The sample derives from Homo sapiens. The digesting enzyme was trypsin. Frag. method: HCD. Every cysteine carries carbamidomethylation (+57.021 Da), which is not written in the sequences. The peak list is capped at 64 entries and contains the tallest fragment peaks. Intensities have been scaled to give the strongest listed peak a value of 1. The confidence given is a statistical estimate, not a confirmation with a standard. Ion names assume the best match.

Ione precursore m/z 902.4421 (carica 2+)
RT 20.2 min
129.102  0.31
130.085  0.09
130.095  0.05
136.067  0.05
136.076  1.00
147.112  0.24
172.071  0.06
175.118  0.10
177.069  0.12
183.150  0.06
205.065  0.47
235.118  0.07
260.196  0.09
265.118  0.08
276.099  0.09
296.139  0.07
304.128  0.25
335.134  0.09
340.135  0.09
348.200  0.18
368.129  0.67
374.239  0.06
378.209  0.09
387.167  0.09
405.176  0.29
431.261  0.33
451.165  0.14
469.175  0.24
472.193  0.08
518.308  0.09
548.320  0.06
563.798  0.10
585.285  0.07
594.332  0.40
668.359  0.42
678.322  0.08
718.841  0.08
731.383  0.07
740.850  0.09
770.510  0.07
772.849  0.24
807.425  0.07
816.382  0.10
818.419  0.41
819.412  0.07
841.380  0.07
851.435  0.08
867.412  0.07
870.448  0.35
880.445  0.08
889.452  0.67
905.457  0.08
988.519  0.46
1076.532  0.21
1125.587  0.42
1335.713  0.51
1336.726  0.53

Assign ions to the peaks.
{"y(1)-18": 129.102, "y(1)-17": 130.085, "imm Y": 136.076, "y(1)": 147.112, "internal GN": 172.071, "a(2)": 177.069, "b(2)": 205.065, "y(2)": 260.196, "internal YT": 265.118, "b(3)-64": 304.128, "internal YGN": 335.134, "a(3)": 340.135, "internal PLH": 348.200, "b(3)": 368.129, "y(3)": 374.239, "b(4)-64": 405.176, "y(4)": 431.261, "b(4)-18": 451.165, "b(4)": 469.175, "internal HYGN": 472.193, "internal PLHVA": 518.308, "y(5)": 594.332, "y(12)(2+)": 668.359, "b(12)-18(2+)": 678.322, "y(6)": 731.383, "b(14)(2+)": 772.849, "y(7)": 818.419, "b(8)-64": 851.435, "prec-64(2+)": 870.448, "y(8)": 889.452, "y(9)": 988.519, "y(10)": 1125.587, "y(12)": 1335.713, "y(12) M+1": 1336.726}

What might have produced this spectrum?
{"M(ox)GYTPLHVASHYGNIK": "99%"}